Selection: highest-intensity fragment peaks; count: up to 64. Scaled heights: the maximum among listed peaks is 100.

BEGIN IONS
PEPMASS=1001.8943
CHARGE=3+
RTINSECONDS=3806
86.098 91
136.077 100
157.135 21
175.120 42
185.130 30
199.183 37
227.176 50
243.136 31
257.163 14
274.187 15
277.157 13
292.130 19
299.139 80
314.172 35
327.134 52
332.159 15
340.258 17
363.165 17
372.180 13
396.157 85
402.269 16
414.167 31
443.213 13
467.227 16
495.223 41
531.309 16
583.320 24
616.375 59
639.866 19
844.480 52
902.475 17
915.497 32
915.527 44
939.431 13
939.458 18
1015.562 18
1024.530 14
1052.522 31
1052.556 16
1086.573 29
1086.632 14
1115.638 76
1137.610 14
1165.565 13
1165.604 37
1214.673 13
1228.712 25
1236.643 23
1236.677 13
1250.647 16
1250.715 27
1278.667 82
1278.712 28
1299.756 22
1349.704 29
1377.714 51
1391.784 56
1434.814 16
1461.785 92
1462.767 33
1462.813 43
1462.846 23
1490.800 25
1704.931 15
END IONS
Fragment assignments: y1 175.120; y2 274.187; y5 616.375; y7 844.480; y8 915.527; y10 1115.638; y11 1228.712; y12 1299.756; b2 227.176; b3 340.258; b10 1165.604; b10(2+) 583.320; b11 1278.712; b11(2+) 639.866; b12 1391.784; b13 1462.813; b15 1704.931; y2-NH3 257.163; a2 199.183; internal ALE 314.172; internal LVDD 443.213; imm(L/I) 86.098
Candidate sequences:
* ILLVDDRPENLLALEAILSALDQTLVR, probability 0.90
Chemical formula: C134H231N35O42; Mass error: -13.5 ppm; Bond coverage: 14 of 26; Observed mass: 3002.661 Da
Another precursor seems to contribute: YYSVIYQAIEEIEAALK (2+, m/z 1002.02): b2 327.134; y4 402.269; b3 414.167; y5 531.309; y8 902.475; y9 1015.562; y12 1377.714; y13 1490.800

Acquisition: Biological source: Streptomyces globisporus. Mycelium sonicated in ammonium bicarbonate, TCA/acetone precipitation, DTT reduction, iodoacetamide alkylation, trypsin/LysC digestion; microflow C18 LC (90 min gradient) on a TripleTOF 5600, positive ESI, data-dependent acquisition. Recorded for this sample: material: mycelium; setting: rhizosphere isolate of wild medicinal plants; medium: ISP-4 broth; time: 3 days growth; extract: intracellular proteins, tryptic digest. Digestion: trypsin. The experiment used TripleTOF 5600 as its mass spectrometer.